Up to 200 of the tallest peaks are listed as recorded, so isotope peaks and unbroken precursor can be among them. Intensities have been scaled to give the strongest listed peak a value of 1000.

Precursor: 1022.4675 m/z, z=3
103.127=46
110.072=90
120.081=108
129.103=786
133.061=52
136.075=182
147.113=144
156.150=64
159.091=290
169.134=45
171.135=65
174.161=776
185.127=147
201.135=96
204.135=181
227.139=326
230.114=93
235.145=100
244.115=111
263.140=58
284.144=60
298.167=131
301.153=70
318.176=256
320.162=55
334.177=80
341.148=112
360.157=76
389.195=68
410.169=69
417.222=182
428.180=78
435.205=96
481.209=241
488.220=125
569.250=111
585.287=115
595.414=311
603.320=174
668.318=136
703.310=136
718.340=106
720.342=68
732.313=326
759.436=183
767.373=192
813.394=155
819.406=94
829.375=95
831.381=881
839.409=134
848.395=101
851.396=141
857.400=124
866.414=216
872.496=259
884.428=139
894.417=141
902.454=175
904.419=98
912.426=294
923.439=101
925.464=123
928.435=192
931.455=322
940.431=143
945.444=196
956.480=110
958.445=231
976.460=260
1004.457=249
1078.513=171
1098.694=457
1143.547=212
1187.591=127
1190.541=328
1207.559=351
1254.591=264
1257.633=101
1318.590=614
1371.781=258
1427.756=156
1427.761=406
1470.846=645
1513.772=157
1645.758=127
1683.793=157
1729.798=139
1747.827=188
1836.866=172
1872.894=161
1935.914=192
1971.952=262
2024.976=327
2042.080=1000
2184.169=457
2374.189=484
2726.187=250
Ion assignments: 147.11 -> y1; 204.14 -> y2; 318.18 -> y3; 603.32 -> y5; 718.34 -> y6; 931.46 -> y8; 1078.51 -> y9; 1207.56 -> y10; 1747.83 -> y15; 263.14 -> b2; 320.16 -> b3; 585.29 -> b6; 732.31 -> b7; 831.38 -> b8; 928.44 -> b9; 1190.54 -> b11; 1318.59 -> b12; 129.10 -> y1-H2O; 301.15 -> y3-NH3; 1143.55 -> y10-CH4SO; 1683.79 -> y15-CH4SO; 1729.80 -> y15-H2O; 668.32 -> b7-CH4SO; 1254.59 -> b12-CH4SO; 235.15 -> a2; 341.15 -> DQP internal; 360.16 -> PFD internal; 428.18 -> PENS internal; 110.07 -> immonium H; 120.08 -> immonium F; 136.08 -> immonium Y; 159.09 -> immonium W
Putative IDs:
1) VYGAGHM(+15.99)VPFDQPENSLEM(+15.99)VNDWVNGK | 0.99
Modified residues: oxidation on M7 and oxidation on M19 | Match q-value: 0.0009 | Observed mass: 3064.381 Da | Order not fixed by the main ion series: V1-Y2, A4-H6, F10-D11, P13-L17, V20-N21, W23-V24

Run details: Proteins were digested with trypsin.